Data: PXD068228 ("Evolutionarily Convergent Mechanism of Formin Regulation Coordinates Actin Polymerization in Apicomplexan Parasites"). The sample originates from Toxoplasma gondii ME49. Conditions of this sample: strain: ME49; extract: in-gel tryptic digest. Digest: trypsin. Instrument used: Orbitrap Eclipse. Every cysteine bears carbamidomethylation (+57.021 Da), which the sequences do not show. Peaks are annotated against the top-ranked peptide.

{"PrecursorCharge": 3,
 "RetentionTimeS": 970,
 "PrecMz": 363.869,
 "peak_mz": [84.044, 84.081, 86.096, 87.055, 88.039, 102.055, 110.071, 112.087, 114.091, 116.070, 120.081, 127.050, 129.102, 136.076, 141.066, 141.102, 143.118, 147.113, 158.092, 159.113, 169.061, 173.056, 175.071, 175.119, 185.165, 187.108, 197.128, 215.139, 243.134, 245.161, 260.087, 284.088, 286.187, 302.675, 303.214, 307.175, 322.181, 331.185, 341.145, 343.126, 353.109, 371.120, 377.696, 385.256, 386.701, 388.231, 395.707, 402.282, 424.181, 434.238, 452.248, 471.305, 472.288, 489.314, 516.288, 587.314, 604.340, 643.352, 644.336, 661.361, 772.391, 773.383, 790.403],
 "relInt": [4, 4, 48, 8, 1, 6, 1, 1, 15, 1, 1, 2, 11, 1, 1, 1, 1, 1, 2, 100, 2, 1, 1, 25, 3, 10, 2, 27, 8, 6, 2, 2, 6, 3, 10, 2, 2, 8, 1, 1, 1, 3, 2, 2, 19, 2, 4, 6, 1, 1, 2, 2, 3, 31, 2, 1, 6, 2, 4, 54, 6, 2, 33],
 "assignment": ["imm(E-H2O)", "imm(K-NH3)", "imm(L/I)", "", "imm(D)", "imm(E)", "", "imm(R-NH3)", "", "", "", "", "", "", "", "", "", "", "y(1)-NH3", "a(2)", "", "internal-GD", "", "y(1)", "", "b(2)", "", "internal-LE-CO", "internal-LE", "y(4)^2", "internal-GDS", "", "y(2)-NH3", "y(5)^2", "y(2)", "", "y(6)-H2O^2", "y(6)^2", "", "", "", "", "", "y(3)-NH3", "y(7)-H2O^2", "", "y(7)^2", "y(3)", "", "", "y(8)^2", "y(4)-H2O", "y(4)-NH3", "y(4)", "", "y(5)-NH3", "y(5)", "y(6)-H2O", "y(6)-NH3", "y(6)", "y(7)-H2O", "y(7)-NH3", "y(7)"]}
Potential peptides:
1. SVLEGDSVKR (firm)
Modified residues: none | Calculated mass: 1088.5826 Da | Bonds covered: 8 of 9 | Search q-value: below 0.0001 | Measured neutral mass: 1088.585 Da